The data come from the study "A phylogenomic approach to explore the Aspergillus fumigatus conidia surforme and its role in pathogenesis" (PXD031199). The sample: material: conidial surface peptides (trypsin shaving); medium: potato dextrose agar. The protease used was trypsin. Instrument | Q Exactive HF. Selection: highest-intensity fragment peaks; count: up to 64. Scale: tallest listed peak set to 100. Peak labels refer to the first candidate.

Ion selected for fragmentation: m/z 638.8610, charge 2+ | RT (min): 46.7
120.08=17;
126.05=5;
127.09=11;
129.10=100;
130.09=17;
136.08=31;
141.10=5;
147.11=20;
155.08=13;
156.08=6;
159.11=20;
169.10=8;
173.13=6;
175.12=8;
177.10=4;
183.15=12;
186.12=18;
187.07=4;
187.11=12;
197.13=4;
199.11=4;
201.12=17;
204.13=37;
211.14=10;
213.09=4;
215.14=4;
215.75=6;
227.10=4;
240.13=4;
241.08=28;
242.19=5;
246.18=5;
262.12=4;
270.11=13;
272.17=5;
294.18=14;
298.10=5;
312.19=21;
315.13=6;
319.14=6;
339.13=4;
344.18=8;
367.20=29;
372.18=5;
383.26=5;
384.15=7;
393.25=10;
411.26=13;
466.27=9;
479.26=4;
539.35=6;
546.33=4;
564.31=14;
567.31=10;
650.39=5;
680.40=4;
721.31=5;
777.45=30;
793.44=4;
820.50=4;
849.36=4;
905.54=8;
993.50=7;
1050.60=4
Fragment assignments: 147.11 (y1+); 204.13 (y2+); 367.20 (y3+); 466.27 (y4+); 567.31 (y5+); 680.40 (y6+); 777.45 (y7+); 905.54 (y8+); 372.18 (b3+); 129.10 (y1-H2O+); 130.09 (y1-NH3+); 186.12 (y2-H2O+); 187.11 (y2-NH3+); 241.08 (b2-H2O+); 344.18 (a3+); 294.18 (internal-PIT-H2O); 312.19 (internal-PIT); 411.26 (internal-PITV); 136.08 (Imm-Y)
Rank 1: (ac)-TDIKPITVYGK
Probability: 0.99
Explained intensity: 57%
Residues whose order the peaks leave open: T1-I3